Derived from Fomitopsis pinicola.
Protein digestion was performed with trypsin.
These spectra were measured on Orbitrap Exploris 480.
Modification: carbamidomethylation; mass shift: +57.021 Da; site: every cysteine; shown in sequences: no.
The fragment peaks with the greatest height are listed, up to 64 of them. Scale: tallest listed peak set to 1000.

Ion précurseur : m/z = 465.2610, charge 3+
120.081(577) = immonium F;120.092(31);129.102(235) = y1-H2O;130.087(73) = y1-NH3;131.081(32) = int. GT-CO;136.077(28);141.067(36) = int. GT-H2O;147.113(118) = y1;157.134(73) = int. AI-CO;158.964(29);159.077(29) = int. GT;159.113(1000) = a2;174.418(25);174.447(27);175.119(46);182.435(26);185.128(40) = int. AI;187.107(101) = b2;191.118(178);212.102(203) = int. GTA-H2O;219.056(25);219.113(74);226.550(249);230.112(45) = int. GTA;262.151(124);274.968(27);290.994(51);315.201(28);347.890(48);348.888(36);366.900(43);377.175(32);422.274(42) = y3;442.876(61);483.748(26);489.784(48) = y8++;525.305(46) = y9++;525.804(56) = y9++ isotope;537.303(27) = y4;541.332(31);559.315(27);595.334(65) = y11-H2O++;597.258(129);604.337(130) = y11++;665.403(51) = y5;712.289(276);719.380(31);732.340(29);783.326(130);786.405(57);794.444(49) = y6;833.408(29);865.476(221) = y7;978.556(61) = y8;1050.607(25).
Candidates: {"SVGTAIAEKDFKK": "99%"}
Formula: C62H104N16O20 | Precursor mass error: -0.1 ppm | Share of listed intensity explained: 63% | Cleavages seen: 9 of 12 | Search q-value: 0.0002 | From protein: ATP-dependent 6-phosphofructokinase (FOMPIDRAFT_1026181, S8DTB5) | Protein positions: 398-410